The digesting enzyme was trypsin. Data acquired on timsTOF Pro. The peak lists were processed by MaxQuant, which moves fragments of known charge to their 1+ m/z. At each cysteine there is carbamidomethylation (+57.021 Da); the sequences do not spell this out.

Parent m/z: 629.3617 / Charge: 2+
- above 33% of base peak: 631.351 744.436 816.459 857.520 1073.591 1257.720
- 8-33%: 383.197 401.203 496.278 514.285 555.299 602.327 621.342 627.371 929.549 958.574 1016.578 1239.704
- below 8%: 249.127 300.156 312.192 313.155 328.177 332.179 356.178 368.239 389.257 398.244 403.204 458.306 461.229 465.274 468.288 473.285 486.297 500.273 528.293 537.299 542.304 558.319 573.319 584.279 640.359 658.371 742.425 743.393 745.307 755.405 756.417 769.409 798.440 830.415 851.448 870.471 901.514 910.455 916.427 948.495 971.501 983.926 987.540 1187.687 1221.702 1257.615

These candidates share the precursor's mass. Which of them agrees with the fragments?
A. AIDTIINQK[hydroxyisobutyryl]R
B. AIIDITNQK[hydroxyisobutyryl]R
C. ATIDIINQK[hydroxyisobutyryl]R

Option: A; peptide: AIDTIINQK[hydroxyisobutyryl]R. Matched b and y ions stand at 12 for A, 6 for B and 8 for C.

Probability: 90%
Fragment matches:
300.156 → b3
383.197 → b4-H2O
389.257 → y2
401.203 → b4
496.278 → b5-H2O
500.273 → y3-NH3
514.285 → b5
528.293 → y8-H2O²⁺
537.299 → y8²⁺
542.304 → b9²⁺
627.371 → b6
631.351 → y4
744.436 → y5
851.448 → b8-H2O
857.520 → y6
958.574 → y7
1073.591 → y8
1257.720 → precursor